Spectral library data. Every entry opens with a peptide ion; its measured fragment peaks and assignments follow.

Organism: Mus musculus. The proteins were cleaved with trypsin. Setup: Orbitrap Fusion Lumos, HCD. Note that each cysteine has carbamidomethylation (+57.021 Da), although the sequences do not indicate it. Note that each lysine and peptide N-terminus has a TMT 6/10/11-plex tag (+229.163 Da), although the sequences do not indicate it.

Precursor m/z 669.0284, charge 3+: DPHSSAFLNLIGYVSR
120.081 : 14 "immonium F"
136.075 : 11 "immonium Y"
175.119 : 12 "y1"
178.201 : 19
200.139 : 4 "int. LN-CO"
207.124 : 6 "int. PH-CO"
228.097 : 5
228.134 : 9 "int. LN"
230.170 : 11 "tag ion"
233.164 : 4
235.119 : 18 "int. PH"
245.124 : 7 "y2-NH3"
248.180 : 5
262.151 : 4 "y2"
273.212 : 9
276.160 : 16
290.158 : 13 "b3(2+)"
319.677 : 4
324.669 : 7 "b4-H2O(2+)"
333.674 : 12 "b4(2+)"
344.193 : 5 "y3-NH3"
345.197 : 100 "b1"
359.180 : 6
368.185 : 28 "b5-H2O(2+)"
376.275 : 10
377.190 : 16 "b5(2+)"
391.172 : 6
398.711 : 5
403.703 : 31 "b6-H2O(2+)"
412.708 : 28 "b6(2+)"
433.297 : 10
442.250 : 11 "b2"
462.210 : 7
472.245 : 12
480.220 : 4 "int. PHSSA"
486.243 : 13 "b7(2+)"
506.317 : 4
524.283 : 5 "y4"
532.366 : 4
542.784 : 4 "b8(2+)"
543.286 : 5 "b8(2+) 13C"
551.314 : 5 "a3"
579.309 : 13 "b3"
581.304 : 38 "y5"
599.806 : 6 "b9(2+)"
600.306 : 8 "b9(2+) 13C"
694.388 : 33 "y6"
753.373 : 5 "b5"
783.423 : 5
796.414 : 4 "a6"
807.472 : 16 "y7"
824.409 : 8 "b6"
904.490 : 5 "y8-NH3"
921.514 : 33 "y8"
932.483 : 5
971.479 : 7 "b7"
1034.598 : 17 "y9"
1126.560 : 6
1127.563 : 9
1181.667 : 8 "y10"
1182.670 : 13
1253.707 : 7
1340.739 : 6
1427.772 : 10
Est. probability: 99%

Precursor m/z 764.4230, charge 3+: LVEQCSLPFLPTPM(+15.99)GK
133.043 : 4 "immonium C(cam)"
153.102 : 5
171.113 : 9 "int. PT-CO"
178.198 : 8
178.205 : 13
181.097 : 10 "int. PT-H2O"
199.108 : 5 "int. PT"
209.092 : 4
217.133 : 41 "int. PF-CO"
230.170 : 26 "tag ion"
240.098 : 4
245.095 : 7 "int. PM(+15.99)"
245.128 : 37 "int. PF"
286.187 : 4
307.197 : 18 "y4-CH4SO(2+)"
315.259 : 5 "a1"
339.196 : 53 "y4(2+)"
343.254 : 22 "b1"
350.215 : 10
358.212 : 7 "int. LPF"
376.276 : 12 "y1"
384.726 : 10
419.237 : 12
428.242 : 7
433.297 : 40 "y2"
438.247 : 5 "y6(2+)"
442.323 : 38 "b2"
516.334 : 25 "y3-CH4SO"
543.370 : 4 "a3"
571.365 : 52 "b3"
580.332 : 21 "y3"
587.370 : 7
588.391 : 10
613.387 : 94 "y4-CH4SO"
671.428 : 7 "a4"
677.385 : 45 "y4"
699.423 : 39 "b4"
714.434 : 17 "y5-CH4SO"
724.418 : 20
739.087 : 8
767.460 : 5
768.445 : 15
778.432 : 8 "y5"
788.418 : 8
793.477 : 7
811.487 : 93 "y6-CH4SO"
831.459 : 18 "a5"
837.465 : 6
855.476 : 11
859.453 : 39 "b5"
875.485 : 39 "y6"
918.491 : 24 "a6"
924.567 : 4 "y7-CH4SO"
928.475 : 58 "b6-H2O"
946.485 : 100 "b6"
1013.563 : 7
1031.574 : 39 "a7"
1041.559 : 30 "b7-H2O"
1059.569 : 90 "b7"
1156.620 : 4 "b8"
1168.692 : 8 "y9-CH4SO"
1275.696 : 12 "a9"
1303.690 : 16 "b9"
1373.781 : 5
Est. probability: 99%